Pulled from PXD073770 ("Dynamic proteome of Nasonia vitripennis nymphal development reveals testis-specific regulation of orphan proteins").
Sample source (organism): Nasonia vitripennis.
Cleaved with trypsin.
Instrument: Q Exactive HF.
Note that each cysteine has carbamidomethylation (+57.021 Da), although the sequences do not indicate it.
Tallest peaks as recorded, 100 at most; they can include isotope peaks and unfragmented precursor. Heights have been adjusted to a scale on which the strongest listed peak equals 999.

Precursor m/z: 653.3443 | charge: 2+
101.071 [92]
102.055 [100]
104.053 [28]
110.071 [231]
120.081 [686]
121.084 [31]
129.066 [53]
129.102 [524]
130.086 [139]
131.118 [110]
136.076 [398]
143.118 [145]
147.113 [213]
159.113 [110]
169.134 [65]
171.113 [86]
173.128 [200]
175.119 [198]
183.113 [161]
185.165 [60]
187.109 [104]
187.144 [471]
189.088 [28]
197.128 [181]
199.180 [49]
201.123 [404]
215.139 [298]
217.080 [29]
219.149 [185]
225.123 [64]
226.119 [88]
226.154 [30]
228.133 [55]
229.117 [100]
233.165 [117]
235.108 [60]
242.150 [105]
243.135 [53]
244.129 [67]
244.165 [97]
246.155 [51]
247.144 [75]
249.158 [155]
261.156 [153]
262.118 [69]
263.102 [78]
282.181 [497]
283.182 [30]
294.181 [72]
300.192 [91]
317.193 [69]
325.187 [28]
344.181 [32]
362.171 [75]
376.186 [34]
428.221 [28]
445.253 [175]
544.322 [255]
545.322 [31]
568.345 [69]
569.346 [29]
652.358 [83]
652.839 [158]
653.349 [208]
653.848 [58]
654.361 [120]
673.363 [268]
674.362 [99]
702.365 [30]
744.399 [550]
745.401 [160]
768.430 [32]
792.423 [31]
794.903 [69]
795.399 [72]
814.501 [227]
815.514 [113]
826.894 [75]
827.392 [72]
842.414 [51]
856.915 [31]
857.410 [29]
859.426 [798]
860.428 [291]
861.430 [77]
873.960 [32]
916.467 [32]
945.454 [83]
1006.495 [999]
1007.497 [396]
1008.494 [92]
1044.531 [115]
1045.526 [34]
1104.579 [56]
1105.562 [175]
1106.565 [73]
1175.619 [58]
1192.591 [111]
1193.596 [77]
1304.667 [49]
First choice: LSVFDAEVQAAR
Match confidence: 0.99
Chemical formula: C57H92N16O19; Calculated monoisotopic mass: 1304.6725 Da; Bond coverage: 11 of 11; Neutral mass: 1304.674 Da; Stretches of unproven order: none
Ion assignments: 101.07 is Imm-Q | 102.06 is Imm-E | 120.08 is Imm-F | 121.08 is Imm-F isotope | 159.11 is SV-CO internal | 173.13 is a2 | 175.12 is y1 | 183.11 is b2-H2O | 187.11 is SV internal | 201.12 is b2 | 219.15 is VF-CO internal | 228.13 is VQ internal | 229.12 is EV internal | 235.11 is FD-CO internal | 246.16 is y2 | 247.14 is VF internal | 263.10 is FD internal | 282.18 is b3-H2O | 283.18 is b3-H2O isotope | 300.19 is b3 | 317.19 is y3 | 362.17 is VFD internal | 428.22 is y4-NH3 | 445.25 is y4 | 544.32 is y5 | 545.32 is y5 isotope | 673.36 is y6 | 674.36 is y6 isotope | 744.40 is y7 | 745.40 is y7 isotope | 859.43 is y8 | 860.43 is y8 isotope | 861.43 is y8 2nd isotope | 1006.50 is y9 | 1007.50 is y9 isotope | 1008.49 is y9 2nd isotope | 1105.56 is y10 | 1106.57 is y10 isotope | 1192.59 is y11 | 1193.60 is y11 isotope